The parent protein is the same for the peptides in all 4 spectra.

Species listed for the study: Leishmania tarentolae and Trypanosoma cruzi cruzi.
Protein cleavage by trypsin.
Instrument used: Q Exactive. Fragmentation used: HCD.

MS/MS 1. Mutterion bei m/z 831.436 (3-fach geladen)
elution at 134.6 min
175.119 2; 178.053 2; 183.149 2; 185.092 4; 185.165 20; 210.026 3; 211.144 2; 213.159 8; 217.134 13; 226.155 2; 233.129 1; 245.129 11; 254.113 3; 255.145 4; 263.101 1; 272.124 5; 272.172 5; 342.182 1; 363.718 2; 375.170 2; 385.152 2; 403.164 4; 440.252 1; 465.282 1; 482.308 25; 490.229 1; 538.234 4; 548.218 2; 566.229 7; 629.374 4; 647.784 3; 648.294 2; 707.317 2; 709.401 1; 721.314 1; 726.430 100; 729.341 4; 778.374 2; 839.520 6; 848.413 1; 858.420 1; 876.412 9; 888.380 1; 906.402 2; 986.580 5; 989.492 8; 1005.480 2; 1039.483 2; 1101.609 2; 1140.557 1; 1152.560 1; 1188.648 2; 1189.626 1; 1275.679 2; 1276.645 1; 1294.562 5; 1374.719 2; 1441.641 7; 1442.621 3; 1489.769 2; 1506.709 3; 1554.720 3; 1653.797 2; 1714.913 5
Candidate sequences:
#1 VLPSSMYPKDVSSDFIPFPLPR (prob. 0.99)
Assigned peaks: 175.119 -> y1 | 272.172 -> y2 | 482.308 -> y4 | 629.374 -> y5 | 726.430 -> y6 | 363.718 -> y6(2+) | 839.520 -> y7 | 986.580 -> y8 | 1101.609 -> y9 | 1188.648 -> y10 | 1275.679 -> y11 | 1489.769 -> y13 | 1714.913 -> y15 | 1140.557 -> y20(2+) | 213.159 -> b2 | 778.374 -> b7 | 1506.709 -> b14 | 1653.797 -> b15 | 255.145 -> y2-NH3 | 465.282 -> y4-NH3 | 709.401 -> y6-NH3 | 185.165 -> a2 | 183.149 -> internal-LP-CO | 185.092 -> internal-PS | 211.144 -> internal-LP | 217.134 -> internal-PF-CO | 226.155 -> internal-PK | 245.129 -> internal-PF | 254.113 -> internal-PSS-H2O | 263.101 -> internal-DF | 272.124 -> internal-PSS | 342.182 -> internal-PFP | 403.164 -> internal-PSSM | 440.252 -> internal-PKDV | 566.229 -> internal-PSSMY

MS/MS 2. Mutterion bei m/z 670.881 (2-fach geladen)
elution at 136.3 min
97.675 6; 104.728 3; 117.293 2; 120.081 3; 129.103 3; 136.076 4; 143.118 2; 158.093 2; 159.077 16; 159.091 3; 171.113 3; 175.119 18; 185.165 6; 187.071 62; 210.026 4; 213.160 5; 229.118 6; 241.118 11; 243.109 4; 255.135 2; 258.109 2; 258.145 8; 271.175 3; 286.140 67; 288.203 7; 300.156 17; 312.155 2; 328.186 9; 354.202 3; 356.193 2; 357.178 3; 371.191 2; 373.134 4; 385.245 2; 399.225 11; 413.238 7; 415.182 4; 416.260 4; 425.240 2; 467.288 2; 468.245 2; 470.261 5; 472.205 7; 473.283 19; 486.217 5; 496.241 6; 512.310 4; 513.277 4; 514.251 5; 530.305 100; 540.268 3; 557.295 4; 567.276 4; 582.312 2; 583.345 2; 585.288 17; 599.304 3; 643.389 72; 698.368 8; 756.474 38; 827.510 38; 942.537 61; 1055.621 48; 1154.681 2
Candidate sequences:
#1 DAVLDALLGGQIR (prob. 0.99)
Assigned peaks: 175.119 -> y1 | 288.203 -> y2 | 416.260 -> y3 | 473.283 -> y4 | 530.305 -> y5 | 643.389 -> y6 | 756.474 -> y7 | 827.510 -> y8 | 942.537 -> y9 | 1055.621 -> y10 | 1154.681 -> y11 | 187.071 -> b2 | 286.140 -> b3 | 399.225 -> b4 | 514.251 -> b5 | 585.288 -> b6 | 698.368 -> b7 | 158.093 -> y1-NH3 | 271.175 -> y2-NH3 | 513.277 -> y5-NH3 | 496.241 -> b5-H2O | 567.276 -> b6-H2O | 159.077 -> a2 | 258.145 -> a3 | 557.295 -> a6 | 143.118 -> internal-AV-CO | 171.113 -> internal-AV | 185.165 -> internal-VL-CO | 213.160 -> internal-VL | 229.118 -> internal-LD | 243.109 -> internal-GGQ | 300.156 -> internal-LDA | 328.186 -> internal-VLD | 356.193 -> internal-LGGQ | 413.238 -> internal-LDAL

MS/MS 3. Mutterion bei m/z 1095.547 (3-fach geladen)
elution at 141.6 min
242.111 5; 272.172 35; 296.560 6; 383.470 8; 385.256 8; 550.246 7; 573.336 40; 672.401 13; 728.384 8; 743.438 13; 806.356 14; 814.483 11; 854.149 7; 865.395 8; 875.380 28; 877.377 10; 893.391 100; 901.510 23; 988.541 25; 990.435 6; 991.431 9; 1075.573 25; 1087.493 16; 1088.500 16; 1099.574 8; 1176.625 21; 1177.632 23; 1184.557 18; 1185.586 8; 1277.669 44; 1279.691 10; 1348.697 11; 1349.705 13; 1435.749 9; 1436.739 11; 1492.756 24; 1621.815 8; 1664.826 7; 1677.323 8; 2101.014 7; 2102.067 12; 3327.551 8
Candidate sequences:
#1 MRFDNAASPPPPPLEATGSATTSSSAAVSTLPR (prob. 0.99)
Assigned peaks: 272.172 -> y2 | 385.256 -> y3 | 573.336 -> y5 | 672.401 -> y6 | 743.438 -> y7 | 814.483 -> y8 | 901.510 -> y9 | 988.541 -> y10 | 1075.573 -> y11 | 1176.625 -> y12 | 1277.669 -> y13 | 1348.697 -> y14 | 1435.749 -> y15 | 1492.756 -> y16 | 1664.826 -> y18 | 1099.574 -> y23(2+) | 550.246 -> b4 | 806.356 -> b7 | 893.391 -> b8 | 990.435 -> b9 | 1087.493 -> b10 | 1184.557 -> b11 | 875.380 -> b8-H2O | 865.395 -> a8 | 1088.500 -> b10 isotope | 1177.632 -> y12 isotope | 1349.705 -> y14 isotope

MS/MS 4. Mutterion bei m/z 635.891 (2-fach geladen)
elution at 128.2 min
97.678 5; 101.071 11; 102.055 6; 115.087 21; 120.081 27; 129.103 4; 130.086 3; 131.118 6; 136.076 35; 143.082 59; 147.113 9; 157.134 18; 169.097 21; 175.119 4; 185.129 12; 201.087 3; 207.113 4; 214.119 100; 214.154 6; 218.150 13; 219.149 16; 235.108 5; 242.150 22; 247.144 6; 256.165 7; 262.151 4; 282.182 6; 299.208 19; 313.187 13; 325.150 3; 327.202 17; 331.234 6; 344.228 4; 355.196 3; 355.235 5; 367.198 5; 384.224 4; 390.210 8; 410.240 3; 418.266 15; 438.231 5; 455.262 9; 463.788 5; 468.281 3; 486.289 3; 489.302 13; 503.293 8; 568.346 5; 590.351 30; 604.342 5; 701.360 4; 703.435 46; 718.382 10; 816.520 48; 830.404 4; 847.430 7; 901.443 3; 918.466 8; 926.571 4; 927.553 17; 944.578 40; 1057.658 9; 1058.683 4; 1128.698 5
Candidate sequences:
#1 AAALQLLTASLAK (prob. 0.99)
Assigned peaks: 147.113 -> y1 | 218.150 -> y2 | 331.234 -> y3 | 418.266 -> y4 | 489.302 -> y5 | 590.351 -> y6 | 703.435 -> y7 | 816.520 -> y8 | 944.578 -> y9 | 1057.658 -> y10 | 1128.698 -> y11 | 143.082 -> b2 | 214.119 -> b3 | 327.202 -> b4 | 455.262 -> b5 | 568.346 -> b6 | 129.103 -> y1-H2O | 130.086 -> y1-NH3 | 926.571 -> y9-H2O | 927.553 -> y9-NH3 | 463.788 -> y9-H2O(2+) | 438.231 -> b5-NH3 | 115.087 -> a2 | 299.208 -> a4 | 157.134 -> internal-AL-CO | 185.129 -> internal-AL | 214.154 -> internal-LQ-CO | 242.150 -> internal-LQ | 256.165 -> internal-AAL | 313.187 -> internal-ALQ | 355.235 -> internal-LQL | 384.224 -> internal-AALQ | 101.071 -> imm(Q)

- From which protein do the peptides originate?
  Uncharacterized protein (LtaPh_2710600, A0A640KKI3, Leishmania tarentolae).

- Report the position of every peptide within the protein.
  MRFDNAASPPPPPLEATGSATTSSSAAVSTLPR (104-136), VLPSSMYPKDVSSDFIPFPLPR (141-162), DAVLDALLGGQIR (546-558), AAALQLLTASLAK (610-622).

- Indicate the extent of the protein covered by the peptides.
  8% coverage, from 81 of 996 residues.